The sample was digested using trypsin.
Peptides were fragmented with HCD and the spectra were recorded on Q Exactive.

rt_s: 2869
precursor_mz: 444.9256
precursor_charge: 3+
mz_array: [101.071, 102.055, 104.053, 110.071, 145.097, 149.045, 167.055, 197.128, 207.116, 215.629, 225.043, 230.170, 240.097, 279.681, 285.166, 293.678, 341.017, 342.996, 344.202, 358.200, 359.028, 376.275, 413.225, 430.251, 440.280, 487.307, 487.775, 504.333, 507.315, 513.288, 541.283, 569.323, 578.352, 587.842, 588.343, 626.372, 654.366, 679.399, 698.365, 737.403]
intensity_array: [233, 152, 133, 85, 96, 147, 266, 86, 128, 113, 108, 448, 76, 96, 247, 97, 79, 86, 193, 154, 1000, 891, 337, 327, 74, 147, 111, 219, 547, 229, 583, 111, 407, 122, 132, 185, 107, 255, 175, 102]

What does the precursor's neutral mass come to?
In daltons, 1331.755, from (m/z − 1.00728) × 3.

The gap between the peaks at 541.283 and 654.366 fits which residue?
Gap 113.083: leucine or isoleucine (L/I), residue mass 113.084.

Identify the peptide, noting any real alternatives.
RQQQLTAMK(tmt), probability 0.99

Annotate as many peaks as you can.
376.275: y1, 507.315: y2, 578.352: y3, 679.399: y4, 285.166: b2, 413.225: b3, 207.116: b3^2, 541.283: b4, 654.366: b5, 737.403: b6-18, 513.288: a4, 626.372: a5, 101.071: imm. Q, 104.053: imm. M, 230.170: whole tag

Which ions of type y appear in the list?
y1, y2, y3 and y4.

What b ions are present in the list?
b2, b3, b4 and b5.

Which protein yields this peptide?
Myosin-11 (Myh11, O08638), residues 809 to 817; number of other genes with the same peptide: 1.

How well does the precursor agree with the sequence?
Calculated m/z 444.9255 implies an error of +0.2 ppm.